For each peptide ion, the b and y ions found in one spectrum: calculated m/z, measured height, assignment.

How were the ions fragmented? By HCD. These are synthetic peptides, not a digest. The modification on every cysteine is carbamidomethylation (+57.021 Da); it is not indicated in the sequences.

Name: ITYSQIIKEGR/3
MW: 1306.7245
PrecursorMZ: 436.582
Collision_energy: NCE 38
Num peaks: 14
175.119 61 y1
215.139 22 b2
232.140 50 y2
301.685 2 y5^2
358.227 3 y6^2
361.183 23 y3
422.256 3 y7^2
465.772 15 y8^2
489.278 67 y4
547.304 4 y9^2
602.362 100 y5
715.446 84 y6
843.505 28 y7
930.537 63 y8

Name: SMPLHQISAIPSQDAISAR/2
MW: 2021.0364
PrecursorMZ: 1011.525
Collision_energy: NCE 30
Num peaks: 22
175.119 6 y1
219.080 2 b2
316.133 6 b3
333.188 3 y3
517.309 18 y5
566.276 13 b5
632.336 2 y6
694.334 24 b6
797.421 30 y15^2
807.418 13 b7
894.450 7 b8
902.489 35 y17^2
944.480 100 y9
965.487 9 b9
968.009 2 y18^2
1057.564 18 y10
1078.571 16 b10
1128.601 15 y11
1215.633 65 y12
1328.717 40 y13
1456.775 28 y14
1593.834 8 y15

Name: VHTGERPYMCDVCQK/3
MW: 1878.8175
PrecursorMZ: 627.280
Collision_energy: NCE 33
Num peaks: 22
147.113 18 y1
237.135 96 b2
275.171 8 y2
338.182 9 b3
435.202 22 y3
534.270 20 y4
536.256 3 b9^2
600.746 2 y9^2
616.271 6 b10^2
649.297 4 y5
673.784 18 b11^2
678.797 5 y10^2
723.319 5 b12^2
743.318 3 y11^2
771.829 29 y12^2
803.334 2 b13^2
809.328 11 y6
822.352 100 y13^2
890.882 5 y14^2
940.369 3 y7
1200.485 6 y9
1346.562 2 b11

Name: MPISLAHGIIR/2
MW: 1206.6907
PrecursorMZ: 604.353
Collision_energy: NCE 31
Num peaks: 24
175.119 11 y1
229.101 17 b2
288.203 3 y2
333.706 4 y6^2
342.185 32 b3
390.248 3 y7^2
401.287 2 y3
429.217 11 b4
433.764 25 y8^2
458.309 24 y4
490.306 16 y9^2
538.832 96 y10^2
542.301 3 b5
595.367 50 y5
613.338 4 b6
666.405 55 y6
750.397 3 b7
779.489 28 y7
807.418 1 b8
866.521 100 y8
920.502 3 b9
979.605 44 y9
1033.586 2 b10
1076.657 25 y10

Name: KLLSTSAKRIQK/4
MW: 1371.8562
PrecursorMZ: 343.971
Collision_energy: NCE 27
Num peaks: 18
147.113 17 y1
242.186 8 b2
277.512 10 y7^3
311.194 5 y8^3
336.729 17 y5^2
355.270 14 b3
372.248 39 y6^2
377.900 9 y10^3
415.594 4 y11^3
415.764 96 y7^2
442.302 12 b4
466.288 36 y8^2
509.804 100 y9^2
544.357 15 y4
566.346 36 y10^2
672.452 12 y5
743.489 8 y6
830.521 9 y7

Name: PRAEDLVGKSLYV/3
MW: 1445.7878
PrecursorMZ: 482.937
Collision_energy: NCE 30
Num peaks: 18
118.086 39 y1
254.161 3 b2
281.150 14 y2
285.138 34 b5^2
341.680 5 b6^2
383.229 5 y7^2
454.241 5 b4
483.772 4 b9^2
527.288 10 b10^2
569.268 81 b5
583.830 27 b11^2
665.362 14 b12^2
666.382 57 y6
682.352 100 b6
765.451 14 y7
781.420 25 b7
838.442 10 b8
966.537 5 b9

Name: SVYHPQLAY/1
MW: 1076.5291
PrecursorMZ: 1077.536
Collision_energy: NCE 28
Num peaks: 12
187.108 2 b2
350.171 2 b3
366.202 3 y3
487.230 100 b4
494.261 3 y4
584.283 9 b5
591.314 98 y5
712.341 30 b6
728.373 23 y6
825.425 53 b7
891.436 13 y7
896.462 63 b8

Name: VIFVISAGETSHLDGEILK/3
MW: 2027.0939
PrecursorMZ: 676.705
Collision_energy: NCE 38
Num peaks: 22
147.113 63 y1
187.144 3 y3^2
213.160 100 b2
260.197 37 y2
360.228 48 b3
373.281 9 y3
459.297 8 b4
462.761 8 y8^2
506.277 20 y9^2
556.801 5 y10^2
559.345 18 y5
649.833 5 y12^2
674.372 18 y6
685.352 11 y13^2
728.868 15 y14^2
785.410 10 y15^2
787.471 19 b8
924.515 9 y8
1112.595 19 y10
1298.659 11 y12
1369.696 4 y13
1456.728 5 y14

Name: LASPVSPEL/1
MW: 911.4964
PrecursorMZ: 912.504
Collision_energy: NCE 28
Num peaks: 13
185.128 2 b2
261.145 4 y2
272.160 8 b3
358.197 100 y3
369.213 5 b4
445.229 74 y4
468.282 19 b5
555.314 43 b6
641.350 79 y6
652.366 2 b7
728.383 28 y7
781.409 6 b8
799.420 1 y8